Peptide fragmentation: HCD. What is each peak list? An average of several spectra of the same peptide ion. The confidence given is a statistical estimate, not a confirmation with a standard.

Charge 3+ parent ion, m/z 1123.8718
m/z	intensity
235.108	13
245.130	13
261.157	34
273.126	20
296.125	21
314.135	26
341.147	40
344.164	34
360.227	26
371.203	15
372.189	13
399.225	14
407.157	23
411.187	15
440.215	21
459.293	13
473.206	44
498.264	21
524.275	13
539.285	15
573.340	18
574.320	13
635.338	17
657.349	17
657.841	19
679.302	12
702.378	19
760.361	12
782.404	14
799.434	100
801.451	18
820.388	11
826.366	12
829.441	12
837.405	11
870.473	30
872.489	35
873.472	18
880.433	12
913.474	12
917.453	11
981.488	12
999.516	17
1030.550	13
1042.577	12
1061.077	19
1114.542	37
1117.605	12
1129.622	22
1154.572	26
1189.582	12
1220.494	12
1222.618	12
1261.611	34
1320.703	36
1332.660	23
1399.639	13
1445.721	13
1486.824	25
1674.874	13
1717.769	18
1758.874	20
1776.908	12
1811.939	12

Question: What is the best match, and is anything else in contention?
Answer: SALEDYFTQSEQVLPSELAFDEAPQDVVNK [0.99]

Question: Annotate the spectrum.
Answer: y2 261.157 | y3 360.227 | y4 459.293 | y5 574.320 | y6 702.378 | y7 799.434 | y8 870.473 | y9 999.516 | y10 1114.542 | y11 1261.611 | y12 1332.660 | y13 1445.721 | y16 1758.874 | b6 679.302 | b7 826.366 | y7-NH3 782.404 | internal PSE-H2O 296.125 | internal PSE 314.135 | internal PQD 341.147 | internal PQDV 440.215 | internal QSEQ 473.206 | internal PSELA 498.264 | internal PQDVV 539.285

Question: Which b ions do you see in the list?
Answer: b6 and b7.

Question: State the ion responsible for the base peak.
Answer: Peak m/z 799.434 -> y7: the last 7 residues (PQDVVNK), charge 1+.

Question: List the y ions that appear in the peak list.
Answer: y2, y3, y4, y5, y6, y7, y8, y9, y10, y11, y12, y13 and y16.

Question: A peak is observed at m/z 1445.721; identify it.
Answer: Assignment for m/z 1445.721: y13, i.e. the last 13 residues (LAFDEAPQDVVNK), charge 1+.